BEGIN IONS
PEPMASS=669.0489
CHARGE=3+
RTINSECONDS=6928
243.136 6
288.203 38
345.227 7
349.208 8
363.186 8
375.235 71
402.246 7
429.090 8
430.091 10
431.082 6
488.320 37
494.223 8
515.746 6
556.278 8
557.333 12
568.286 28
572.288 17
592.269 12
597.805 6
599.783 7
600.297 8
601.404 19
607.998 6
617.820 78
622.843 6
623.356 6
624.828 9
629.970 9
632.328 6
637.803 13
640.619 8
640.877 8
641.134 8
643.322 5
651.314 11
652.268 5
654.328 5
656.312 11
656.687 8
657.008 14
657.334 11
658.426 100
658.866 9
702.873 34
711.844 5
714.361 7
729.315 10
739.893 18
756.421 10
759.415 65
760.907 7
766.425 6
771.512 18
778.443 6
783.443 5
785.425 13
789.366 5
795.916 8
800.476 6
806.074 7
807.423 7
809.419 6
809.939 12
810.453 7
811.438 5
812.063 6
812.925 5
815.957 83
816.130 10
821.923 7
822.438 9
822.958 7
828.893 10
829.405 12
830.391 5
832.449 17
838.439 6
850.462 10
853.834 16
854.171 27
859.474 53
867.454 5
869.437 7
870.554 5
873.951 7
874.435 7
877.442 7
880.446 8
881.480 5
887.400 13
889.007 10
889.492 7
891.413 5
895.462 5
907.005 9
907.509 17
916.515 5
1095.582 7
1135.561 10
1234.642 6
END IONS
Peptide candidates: {"HLLVVDEEEAVLGLISIR": "90%"}
Calculated mass: 2004.1255 Da
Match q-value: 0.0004
Residues the ladder does not order: H1-A10, I17-R18
Peak labels:
288.203 y2
375.235 y3
488.320 y4
568.286 b10^2
601.404 y5
617.820 b11^2
658.426 y6
702.873 b13^2
759.415 b14^2
771.512 y7
815.957 b15^2
850.462 b16-H2O^2
859.474 b16^2
907.005 b17-H2O^2
907.509 b17-H2O^2 M+1
1135.561 b10
1234.642 b11

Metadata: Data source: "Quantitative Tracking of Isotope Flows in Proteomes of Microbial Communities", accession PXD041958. Sample details: organism: acid mine drainage microbial community; material: biofilm; time: time point 0; setting: laboratory bioreactor, 40 °C, aerobic. Enzymatic digestion was performed using trypsin. Peptides were fragmented with CID and the spectra were recorded on LTQ Orbitrap Velos.